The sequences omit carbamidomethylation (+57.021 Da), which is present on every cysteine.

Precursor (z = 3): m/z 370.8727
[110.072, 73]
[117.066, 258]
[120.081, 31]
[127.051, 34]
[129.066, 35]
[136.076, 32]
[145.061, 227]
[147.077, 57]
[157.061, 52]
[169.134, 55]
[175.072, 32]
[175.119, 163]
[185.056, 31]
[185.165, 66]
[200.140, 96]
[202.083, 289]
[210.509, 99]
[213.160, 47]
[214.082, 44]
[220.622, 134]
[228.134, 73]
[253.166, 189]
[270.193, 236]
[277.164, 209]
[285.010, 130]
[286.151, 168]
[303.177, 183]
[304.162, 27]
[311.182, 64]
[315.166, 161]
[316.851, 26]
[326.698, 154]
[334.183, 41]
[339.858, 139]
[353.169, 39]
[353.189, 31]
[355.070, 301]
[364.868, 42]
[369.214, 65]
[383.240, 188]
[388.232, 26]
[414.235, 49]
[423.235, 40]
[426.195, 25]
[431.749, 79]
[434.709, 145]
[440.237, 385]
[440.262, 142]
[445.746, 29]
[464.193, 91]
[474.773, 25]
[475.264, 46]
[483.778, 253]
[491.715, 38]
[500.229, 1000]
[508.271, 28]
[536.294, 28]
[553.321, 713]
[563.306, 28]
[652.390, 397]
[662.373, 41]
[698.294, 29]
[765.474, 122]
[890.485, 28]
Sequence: GSSNLVLHQR (prob. 99%)
Mods: none
Chemical formula: C46H79N17O15
Mass error: +1.9 ppm
Source protein: Zinc finger protein 594 (ZNF594, Q96JF6)
Taxon: Homo sapiens
Neutral mass: 1109.596 Da
Order taken from the database: G1-S2
Peaks accounted for: immonium H 110.072, a2 117.066, b2-18 127.051, b2 145.061, int. SS-28 147.077, int. SS-18 157.061, int. SS 175.072, y1 175.119, int. LV-28 185.165, int. NL-28 200.140, int. SN 202.083, int. LV 213.160, b3-18 214.082, y3^2 220.622, int. NL 228.134, y4^2 277.164, y2-17 286.151, y2 303.177, int. SNL 315.166, y5^2 326.698, parent-18^3 364.868, y6^2 383.240, int. SNLV 414.235, y7-17^2 431.749, y3 440.237, y7^2 440.262, y8-18^2 474.773, y8-17^2 475.264, y8^2 483.778, y4-17 536.294, y4 553.321, y5 652.390, y6 765.474

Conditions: Organism: Homo sapiens. The sample: strain: U2OS; material: cells; method: Q Exactive HF; fraction: F4. The proteins underwent trypsin digestion. Fragment ions were generated by HCD.